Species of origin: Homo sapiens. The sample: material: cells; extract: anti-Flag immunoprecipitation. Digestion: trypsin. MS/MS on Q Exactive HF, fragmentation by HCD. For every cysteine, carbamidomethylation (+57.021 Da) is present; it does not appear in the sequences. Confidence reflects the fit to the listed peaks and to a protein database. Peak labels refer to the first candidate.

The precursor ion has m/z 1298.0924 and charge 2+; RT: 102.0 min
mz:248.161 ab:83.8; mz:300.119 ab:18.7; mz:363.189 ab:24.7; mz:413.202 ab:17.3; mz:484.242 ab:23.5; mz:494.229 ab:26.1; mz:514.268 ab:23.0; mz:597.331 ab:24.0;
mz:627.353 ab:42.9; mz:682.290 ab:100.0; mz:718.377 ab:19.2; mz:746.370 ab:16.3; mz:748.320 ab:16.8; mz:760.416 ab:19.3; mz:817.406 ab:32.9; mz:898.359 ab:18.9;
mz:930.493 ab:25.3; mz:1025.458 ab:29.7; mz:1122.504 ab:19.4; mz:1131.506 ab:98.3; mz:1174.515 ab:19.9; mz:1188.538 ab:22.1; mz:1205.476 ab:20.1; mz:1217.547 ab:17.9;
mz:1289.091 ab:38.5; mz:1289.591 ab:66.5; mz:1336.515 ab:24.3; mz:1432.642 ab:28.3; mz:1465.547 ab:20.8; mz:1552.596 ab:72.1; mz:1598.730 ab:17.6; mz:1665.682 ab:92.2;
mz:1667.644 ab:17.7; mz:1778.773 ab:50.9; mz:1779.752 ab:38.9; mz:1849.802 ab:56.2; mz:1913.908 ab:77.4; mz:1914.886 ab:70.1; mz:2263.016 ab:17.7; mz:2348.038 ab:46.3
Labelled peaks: none made
Match: unassigned
Measured neutral mass: 2594.170 Da